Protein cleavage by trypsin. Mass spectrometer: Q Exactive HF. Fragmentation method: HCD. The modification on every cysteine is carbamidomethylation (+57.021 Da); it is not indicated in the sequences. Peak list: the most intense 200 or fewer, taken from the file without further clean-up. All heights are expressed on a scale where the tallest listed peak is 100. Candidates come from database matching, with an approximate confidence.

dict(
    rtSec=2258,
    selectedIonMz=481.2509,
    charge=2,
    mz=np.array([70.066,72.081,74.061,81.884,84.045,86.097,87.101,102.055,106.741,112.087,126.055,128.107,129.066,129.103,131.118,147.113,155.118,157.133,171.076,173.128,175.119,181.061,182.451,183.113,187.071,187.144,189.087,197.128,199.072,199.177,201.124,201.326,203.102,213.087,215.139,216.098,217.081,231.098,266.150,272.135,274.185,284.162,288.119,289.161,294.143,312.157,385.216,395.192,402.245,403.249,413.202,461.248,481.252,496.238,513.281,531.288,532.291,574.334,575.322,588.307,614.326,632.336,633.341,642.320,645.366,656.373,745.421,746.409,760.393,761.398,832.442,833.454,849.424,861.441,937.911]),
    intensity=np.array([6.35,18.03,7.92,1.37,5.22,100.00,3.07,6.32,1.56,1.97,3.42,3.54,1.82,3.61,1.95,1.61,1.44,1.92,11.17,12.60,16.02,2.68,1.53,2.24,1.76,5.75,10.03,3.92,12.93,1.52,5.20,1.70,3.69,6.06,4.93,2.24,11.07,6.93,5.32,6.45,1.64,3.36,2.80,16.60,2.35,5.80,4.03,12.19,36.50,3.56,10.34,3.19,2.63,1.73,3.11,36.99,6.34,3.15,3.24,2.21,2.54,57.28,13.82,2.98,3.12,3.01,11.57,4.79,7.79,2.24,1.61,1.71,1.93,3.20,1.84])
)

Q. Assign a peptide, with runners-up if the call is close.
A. ESLTEINR
Match confidence: 99%

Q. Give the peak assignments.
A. {"74.06": "imm T", "84.05": "imm E-H2O", "86.10": "imm L/I", "87.10": "imm L/I M+1", "102.06": "a1", "112.09": "imm R-NH3", "173.13": "int SL-CO", "175.12": "y1", "183.11": "int SL-H2O", "187.14": "int LT-CO", "189.09": "a2", "197.13": "int LT-H2O", "199.07": "b2-H2O", "201.12": "int SL", "203.10": "int TE-CO", "213.09": "int TE-H2O", "215.14": "int LT", "217.08": "b2", "231.10": "int TE", "266.15": "y4++", "272.14": "y2-NH3", "289.16": "y2", "312.16": "b3-H2O", "385.22": "y3-NH3", "402.25": "y3", "403.25": "y3 M+1", "413.20": "b4-H2O", "481.25": "p++", "513.28": "y4-H2O", "531.29": "y4", "532.29": "y4 M+1", "614.33": "y5-H2O", "632.34": "y5", "633.34": "y5 M+1", "745.42": "y6"}